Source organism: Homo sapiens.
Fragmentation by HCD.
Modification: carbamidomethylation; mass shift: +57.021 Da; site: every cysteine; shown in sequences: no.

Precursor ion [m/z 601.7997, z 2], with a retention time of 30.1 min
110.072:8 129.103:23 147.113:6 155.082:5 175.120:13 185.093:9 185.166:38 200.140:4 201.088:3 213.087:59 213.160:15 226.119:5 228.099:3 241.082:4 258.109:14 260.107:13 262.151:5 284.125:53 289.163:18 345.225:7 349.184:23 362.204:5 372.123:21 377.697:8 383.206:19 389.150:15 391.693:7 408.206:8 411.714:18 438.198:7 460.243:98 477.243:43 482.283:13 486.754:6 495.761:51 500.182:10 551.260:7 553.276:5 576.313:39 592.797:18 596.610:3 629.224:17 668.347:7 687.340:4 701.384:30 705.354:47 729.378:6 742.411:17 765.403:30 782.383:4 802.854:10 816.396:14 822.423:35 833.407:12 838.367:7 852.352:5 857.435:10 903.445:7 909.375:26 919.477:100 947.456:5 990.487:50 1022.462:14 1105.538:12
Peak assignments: 110.072 -> imm H | 155.082 -> internal PG | 175.120 -> y1 | 185.093 -> a2 | 213.087 -> b2 | 226.119 -> internal APG | 284.125 -> b3 | 345.225 -> y3 | 383.206 -> y7++ | 411.714 -> y8++ | 438.198 -> b5 | 460.243 -> y9++ | 482.283 -> y4 | 486.754 -> y10-H2O++ | 495.761 -> y10++ | 553.276 -> y11++ | 592.797 -> precursor-H2O++ | 668.347 -> y6 | 765.403 -> y7 | 822.423 -> y8 | 919.477 -> y9 | 1105.538 -> y11
Suggested sequence: PDAPGPGEHGLR (very strong, 99%)
PTMs: none | Error: +0.7 ppm | Neutral mass: 1201.585 Da | Order not fixed by the main ion series: G7-E8, G10-L11